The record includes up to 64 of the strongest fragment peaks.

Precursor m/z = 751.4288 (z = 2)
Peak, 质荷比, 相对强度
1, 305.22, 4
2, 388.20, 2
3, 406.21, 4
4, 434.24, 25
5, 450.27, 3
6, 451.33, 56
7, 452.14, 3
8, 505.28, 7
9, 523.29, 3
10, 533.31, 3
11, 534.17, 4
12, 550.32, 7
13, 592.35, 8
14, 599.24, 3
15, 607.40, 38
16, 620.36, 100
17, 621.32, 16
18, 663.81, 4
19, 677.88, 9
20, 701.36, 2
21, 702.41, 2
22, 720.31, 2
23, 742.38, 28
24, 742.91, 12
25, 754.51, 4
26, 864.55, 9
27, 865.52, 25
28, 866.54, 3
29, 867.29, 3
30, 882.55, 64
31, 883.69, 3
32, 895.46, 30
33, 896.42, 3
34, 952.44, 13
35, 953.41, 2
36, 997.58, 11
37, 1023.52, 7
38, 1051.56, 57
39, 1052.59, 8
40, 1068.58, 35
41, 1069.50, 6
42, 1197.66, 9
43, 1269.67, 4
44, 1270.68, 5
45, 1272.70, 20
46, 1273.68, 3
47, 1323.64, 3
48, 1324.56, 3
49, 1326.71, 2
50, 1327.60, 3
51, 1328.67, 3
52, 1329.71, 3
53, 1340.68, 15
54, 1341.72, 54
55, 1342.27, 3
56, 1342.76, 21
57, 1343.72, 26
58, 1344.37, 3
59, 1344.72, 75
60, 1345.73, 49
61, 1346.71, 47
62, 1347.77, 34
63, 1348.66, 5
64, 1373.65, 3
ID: [+304.2071]-EADQFGVK[+304.2071] (confidence 0.99)
Elemental formula: C55[13C]14H110N12[15N]4O20
Error: -0.2 ppm
Intensity explained: 56%
Cleavages seen: 7 of 7
Observed mass: 1500.843 Da
Stretches of unproven order: none
Fragment ions: 406.21 (a1+); 434.24 (b1+); 451.33 (y1+); 452.14 (y1+ 13C); 505.28 (b2+); 533.31 (y2-NH3+); 550.32 (y2+); 592.35 (a3+); 607.40 (y3+); 620.36 (b3+); 621.32 (b3+ 13C); 742.38 (parent-H2O++); 754.51 (y4+); 864.55 (y5-H2O+); 865.52 (y5-NH3+); 866.54 (y5-NH3+ 13C); 882.55 (y5+); 883.69 (y5+ 13C); 895.46 (b5+); 896.42 (b5+ 13C); 952.44 (b6+); 953.41 (b6+ 13C); 997.58 (y6+); 1023.52 (a7+); 1051.56 (b7+); 1052.59 (b7+ 13C); 1068.58 (y7+); 1069.50 (y7+ 13C)

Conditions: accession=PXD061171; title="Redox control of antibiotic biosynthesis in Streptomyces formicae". Sample origin: Streptomyces formicae. Conditions of this sample: material: whole-cell biomass; medium: SFM agar; time: 5 days growth. Proteins were digested with trypsin. The mass spectrometer used was Orbitrap Eclipse, with CID as the fragmentation method. Fragments were measured at unit resolution, so match them within 0.5 m/z.